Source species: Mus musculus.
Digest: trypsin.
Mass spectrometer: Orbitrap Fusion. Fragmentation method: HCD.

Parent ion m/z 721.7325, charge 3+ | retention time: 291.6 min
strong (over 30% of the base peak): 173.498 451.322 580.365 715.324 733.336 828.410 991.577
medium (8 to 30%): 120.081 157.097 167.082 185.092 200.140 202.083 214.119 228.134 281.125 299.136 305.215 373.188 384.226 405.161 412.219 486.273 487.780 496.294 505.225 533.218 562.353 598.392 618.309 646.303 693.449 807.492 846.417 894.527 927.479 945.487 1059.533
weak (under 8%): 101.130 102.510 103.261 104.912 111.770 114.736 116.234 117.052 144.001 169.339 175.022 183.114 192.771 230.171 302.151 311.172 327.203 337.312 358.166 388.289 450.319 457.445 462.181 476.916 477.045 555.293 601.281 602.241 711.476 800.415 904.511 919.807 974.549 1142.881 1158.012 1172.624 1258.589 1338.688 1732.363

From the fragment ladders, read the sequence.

The precursor's neutral mass is 2162.176 Da, given m/z 721.7325 and charge 3+.

y series read C-terminus first; origin at water plus a proton (19.018):
y1 451.322: +432.304 = K(+304.21)
y2 580.365: +129.043 = E
y3 693.449: +113.084 = L/I
y4 807.492: +114.043 = N
y5 894.527: +87.035 = S
y6 991.577: +97.050 = P
End of the y ladder to MH+: 1171.61 = a stretch of undetermined residues

b ladder as read from the N-terminus, with a proton (1.007) as the base:
b? 405.161: +404.154 = a stretch of undetermined residues
b? 462.181: +57.020 = G
b? 533.218: +71.037 = A
b? 646.303: +113.085 = L/I
b? 733.336: +87.033 = S
b? 846.417: +113.081 = L/I
b? 945.487: +99.070 = V
b? 1059.533: +114.046 = N
b? 1172.624: +113.091 = L/I

Reading, N- to C-terminus: <gap 404.154>GALSLVNLPSNLEK(+304.21) (unresolved stretches are given as masses). Leu and Ile weigh the same, so both are written L.

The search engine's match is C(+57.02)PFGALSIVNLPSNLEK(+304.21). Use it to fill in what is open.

Gap 404.154 -> C(+57.02)PF (404.152)
Whole peptide: calculated 2162.173 Da, measured 2162.176.

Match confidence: 99%
Ion assignments:
| m/z | ion |
|---|---|
| 120.08 | imm. F |
| 157.10 | internal PS-CO |
| 167.08 | internal PS-H2O |
| 185.09 | internal PS |
| 200.14 | internal NL-CO |
| 202.08 | internal SN |
| 214.12 | internal VN |
| 228.13 | internal NL |
| 281.13 | internal PSN-H2O |
| 299.14 | internal PSN |
| 302.15 | internal PFG |
| 305.22 | intact tag |
| 327.20 | internal IVN |
| 373.19 | internal PFGA |
| 405.16 | b3 |
| 412.22 | internal NLPS |
| 451.32 | y1 |
| 462.18 | b4 |
| 486.27 | internal PFGAL |
| 487.78 | y6-NH3++ |
| 496.29 | y6++ |
| 505.23 | a5 |
| 533.22 | b5 |
| 562.35 | y2-H2O |
| 580.37 | y2 |
| 618.31 | a6 |
| 646.30 | b6 |
| 693.45 | y3 |
| 715.32 | b7-H2O |
| 733.34 | b7 |
| 807.49 | y4 |
| 828.41 | b8-H2O |
| 846.42 | b8 |
| 894.53 | y5 |
| 927.48 | b9-H2O |
| 945.49 | b9 |
| 974.55 | y6-NH3 |
| 991.58 | y6 |
| 1059.53 | b10 |
| 1172.62 | b11 |
| 1338.69 | b13-H2O |